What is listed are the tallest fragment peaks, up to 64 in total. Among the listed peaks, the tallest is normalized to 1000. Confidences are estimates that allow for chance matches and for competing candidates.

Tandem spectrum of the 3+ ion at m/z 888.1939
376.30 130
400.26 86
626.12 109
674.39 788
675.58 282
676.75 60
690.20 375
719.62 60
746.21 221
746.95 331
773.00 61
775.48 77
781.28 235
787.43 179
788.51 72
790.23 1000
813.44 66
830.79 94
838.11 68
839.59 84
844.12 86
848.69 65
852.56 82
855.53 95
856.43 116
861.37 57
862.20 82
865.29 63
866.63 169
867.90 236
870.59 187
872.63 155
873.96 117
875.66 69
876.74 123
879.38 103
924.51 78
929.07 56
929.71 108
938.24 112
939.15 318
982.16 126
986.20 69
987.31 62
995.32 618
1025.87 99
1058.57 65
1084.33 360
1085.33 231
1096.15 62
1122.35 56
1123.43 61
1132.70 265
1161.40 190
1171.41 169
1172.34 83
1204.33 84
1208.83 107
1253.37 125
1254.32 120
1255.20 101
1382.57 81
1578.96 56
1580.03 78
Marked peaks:
| m/z | ion |
|---|---|
| 376.30 | y1 |
| 674.39 | y4 |
| 787.43 | y5 |
| 1084.33 | y8 |
| 1171.41 | y9 |
| 813.44 | b6 |
| 626.12 | b10 2+ |
| 690.20 | b11 2+ |
| 746.21 | b12 2+ |
| 1578.96 | b13 |
| 790.23 | b13 2+ |
| 995.32 | b17 2+ |
| 929.71 | b16-H2O 2+ |
| 986.20 | b17-H2O 2+ |
| 675.58 | y4 iso1 |
| 788.51 | y5 iso1 |
| 1085.33 | y8 iso1 |
| 1172.34 | y9 iso1 |
Top hit: [+229.1629]-TASRPAPLVQQLSPSLLPNSK[+229.1629]
Confidence in the match: very strong, 99%
Other possibilities: none
PTMs: a TMT 6/10/11-plex tag on the N-terminus and a TMT 6/10/11-plex tag on K21
Chemical formula: C113[13C]8H206N30[15N]2O34
Calculated mass: 2661.5583 Da
Precursor mass error: +0.6 ppm
Share of listed intensity explained: 49%
Cleavages seen: 8 of 20
Organism: Homo sapiens
Measured neutral mass: 2661.560 Da
Residues the ladder does not order: T1-A6, P7-Q10, P14-L16, P18-S20

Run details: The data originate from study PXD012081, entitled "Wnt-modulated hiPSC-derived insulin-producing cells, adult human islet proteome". The sample was sourced from Homo sapiens. Cells and islets lysed, FASP digestion, TMT 11-plex labelling, offline basic pH reversed-phase fractionation into 12 fractions; nanoLC (Accucore C18, 2.5 h gradient) on Orbitrap Fusion with multi-notch SPS-MS3 quantification. The sample: run type: fraction series; material: hiPSC-derived pancreatic endocrine cells and adult pancreatic islets (mixed in TMT pool); extract: basic pH reversed-phase peptide fraction. The peptides come from proteins digested with trypsin. Setup: Orbitrap Fusion, CID. Fragment m/z values are accurate only to about 0.5.